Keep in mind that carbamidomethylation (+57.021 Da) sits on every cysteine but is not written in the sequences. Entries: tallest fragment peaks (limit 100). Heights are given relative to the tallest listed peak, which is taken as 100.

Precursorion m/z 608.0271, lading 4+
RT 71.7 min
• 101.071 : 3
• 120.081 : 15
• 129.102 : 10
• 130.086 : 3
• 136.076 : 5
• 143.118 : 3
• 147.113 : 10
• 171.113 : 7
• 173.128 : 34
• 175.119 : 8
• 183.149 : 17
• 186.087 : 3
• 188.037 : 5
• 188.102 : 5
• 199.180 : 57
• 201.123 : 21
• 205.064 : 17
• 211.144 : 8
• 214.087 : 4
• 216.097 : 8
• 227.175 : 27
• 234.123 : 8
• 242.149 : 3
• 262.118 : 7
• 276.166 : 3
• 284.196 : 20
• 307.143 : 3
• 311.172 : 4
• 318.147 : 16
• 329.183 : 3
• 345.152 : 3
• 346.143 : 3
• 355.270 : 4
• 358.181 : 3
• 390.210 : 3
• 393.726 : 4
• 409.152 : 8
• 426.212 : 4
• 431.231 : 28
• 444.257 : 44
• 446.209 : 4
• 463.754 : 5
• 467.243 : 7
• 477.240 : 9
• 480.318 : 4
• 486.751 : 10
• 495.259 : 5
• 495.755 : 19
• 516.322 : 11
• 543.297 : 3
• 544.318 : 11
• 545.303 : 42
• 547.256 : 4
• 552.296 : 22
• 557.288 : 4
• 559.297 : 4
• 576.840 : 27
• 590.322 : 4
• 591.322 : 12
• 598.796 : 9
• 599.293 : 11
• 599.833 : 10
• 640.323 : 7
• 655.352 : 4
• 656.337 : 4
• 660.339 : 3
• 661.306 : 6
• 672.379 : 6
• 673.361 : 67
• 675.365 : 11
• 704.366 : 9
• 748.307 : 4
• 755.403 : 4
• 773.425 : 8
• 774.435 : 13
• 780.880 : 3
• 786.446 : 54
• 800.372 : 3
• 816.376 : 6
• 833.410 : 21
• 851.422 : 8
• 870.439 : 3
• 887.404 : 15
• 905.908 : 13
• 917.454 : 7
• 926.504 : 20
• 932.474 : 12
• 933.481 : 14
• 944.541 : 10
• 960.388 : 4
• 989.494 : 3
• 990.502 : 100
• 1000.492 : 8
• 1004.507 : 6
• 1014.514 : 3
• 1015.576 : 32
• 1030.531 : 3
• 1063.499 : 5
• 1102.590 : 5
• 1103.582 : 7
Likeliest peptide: NFM(ox)PLPDFGGHHPDPNPVHCK
ID confidence: 90%
PTMs: oxidation on M3
Molecular formula: C108H153N31O30S2
Precursor mass error: -2.0 ppm
What each peak is:
120.081: immonium F
129.102: y1-H2O
130.086: y1-NH3
147.113: y1
234.123: a2
262.118: b2
307.143: y2
409.152: b3
426.212: y7 2+
640.323: y5
851.422: y7
905.908: y16 2+
1063.499: y9
Further peaks fit a co-eluting peptide: LLGM(ox)IQTPATR [z=2] - y1 175.119, b2 227.175, y2 276.166, b3 284.196, b4 431.231, y4 444.257, b5 544.318, y5 545.303, b6 672.379, y6 673.361, b7 773.425, y7 786.446, y8 933.481, y9 990.502, y10 1103.582

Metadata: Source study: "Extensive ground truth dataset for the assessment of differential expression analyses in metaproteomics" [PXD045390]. A ground-truth metaproteomics dataset built to benchmark statistical methods for differential protein abundance. Six microbes were grown in biological quadruplicate under one or two conditions (temperature, light, medium, or closely related strains) and their peptides were mixed at defined ratios into three background matrices (mouse feces, sterile corn root, gnotobiotic mouse feces), giving 13 mixes of different complexity in quadruplicate; pure cultures were also measured. Proteolytic enzyme: trypsin. The spectra come from Orbitrap Exploris 480, and fragmentation was by HCD.